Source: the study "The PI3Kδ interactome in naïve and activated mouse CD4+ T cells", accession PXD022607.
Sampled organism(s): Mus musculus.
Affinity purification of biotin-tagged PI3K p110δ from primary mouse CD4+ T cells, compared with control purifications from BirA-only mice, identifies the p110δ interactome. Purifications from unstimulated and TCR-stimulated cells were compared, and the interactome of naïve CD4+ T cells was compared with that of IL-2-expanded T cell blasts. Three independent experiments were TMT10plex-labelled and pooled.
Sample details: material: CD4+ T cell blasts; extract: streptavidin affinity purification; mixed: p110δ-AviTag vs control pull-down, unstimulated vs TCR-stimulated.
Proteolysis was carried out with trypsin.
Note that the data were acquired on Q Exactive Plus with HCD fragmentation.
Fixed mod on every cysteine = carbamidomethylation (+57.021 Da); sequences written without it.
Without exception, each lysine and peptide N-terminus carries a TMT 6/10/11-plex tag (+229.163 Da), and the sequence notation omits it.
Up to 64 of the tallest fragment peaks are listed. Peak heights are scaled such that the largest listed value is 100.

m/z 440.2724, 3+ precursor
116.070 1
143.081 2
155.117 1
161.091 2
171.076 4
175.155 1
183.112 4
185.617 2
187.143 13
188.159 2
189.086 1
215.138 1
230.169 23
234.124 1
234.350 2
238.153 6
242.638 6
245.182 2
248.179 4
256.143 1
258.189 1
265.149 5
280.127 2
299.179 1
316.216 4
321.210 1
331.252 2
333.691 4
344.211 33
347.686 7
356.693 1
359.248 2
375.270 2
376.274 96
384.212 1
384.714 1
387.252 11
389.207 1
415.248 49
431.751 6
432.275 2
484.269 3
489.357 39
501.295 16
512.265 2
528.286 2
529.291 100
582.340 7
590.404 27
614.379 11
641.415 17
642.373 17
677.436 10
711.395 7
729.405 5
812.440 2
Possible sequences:
1. NANLSTIK: 99%
PTMs: only the fixed ones | Chemical formula: C52[13C]8H105N13[15N]2O17 | Precursor error: -5.2 ppm | Bonds covered: 7 of 7 | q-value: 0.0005 | Observed mass: 1317.795 Da | Order taken from the database: none
Peak assignments: 161.091 is int(ST-CO), 171.076 is int(ST-H2O), 187.143 is int(TI-CO), 189.086 is int(ST), 215.138 is int(TI), 230.169 is whole tag, 245.182 is y2²⁺, 316.216 is a1, 344.211 is b1, 359.248 is y1-NH3, 376.274 is y1, 387.252 is a2, 415.248 is b2, 489.357 is y2, 501.295 is a3, 512.265 is b3-NH3, 529.291 is b3, 590.404 is y3, 614.379 is a4, 642.373 is b4, 677.436 is y4, 711.395 is b5-H2O, 729.405 is b5, 812.440 is b6-H2O